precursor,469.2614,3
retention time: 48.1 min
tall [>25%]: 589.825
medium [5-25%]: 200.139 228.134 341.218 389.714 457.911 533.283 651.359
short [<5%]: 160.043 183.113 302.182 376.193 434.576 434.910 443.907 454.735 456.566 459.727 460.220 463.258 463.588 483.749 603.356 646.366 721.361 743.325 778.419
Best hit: NLLVTSGKDTMVK [probable, 90%]
Modifications: none
Share of listed intensity explained: 80%
Cleavages seen: 5 of 12
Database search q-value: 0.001
Protein match: WD repeat-containing protein 3 (Wdr3, Q8BHB4)
Organism: Mus musculus
Measured neutral mass: 1404.762 Da
Order taken from the database: T5-S6, G7-K13
Annotation:
mz,ion
200.14,a2
228.13,b2
341.22,b3
389.71,y7 2+
463.26,prec-H2O 3+
463.59,prec-NH3 3+
483.75,y9 2+
533.28,y10 2+
589.83,y11 2+
646.37,y12 2+
778.42,y7

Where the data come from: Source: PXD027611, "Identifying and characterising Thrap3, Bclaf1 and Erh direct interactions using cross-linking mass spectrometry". The sample is from Mus musculus. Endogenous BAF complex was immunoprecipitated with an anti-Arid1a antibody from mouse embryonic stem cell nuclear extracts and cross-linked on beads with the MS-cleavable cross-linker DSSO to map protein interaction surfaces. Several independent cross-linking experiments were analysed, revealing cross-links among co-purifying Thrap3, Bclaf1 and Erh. Recorded for this sample: strain: mouse embryonic stem cells; material: nuclear extract; treatment: DSSO cross-linking; extract: anti-ARID1A immunoprecipitation, high-pH reversed-phase fractionated. The digestion used trypsin. Data were collected with CID fragmentation on Orbitrap Fusion Lumos.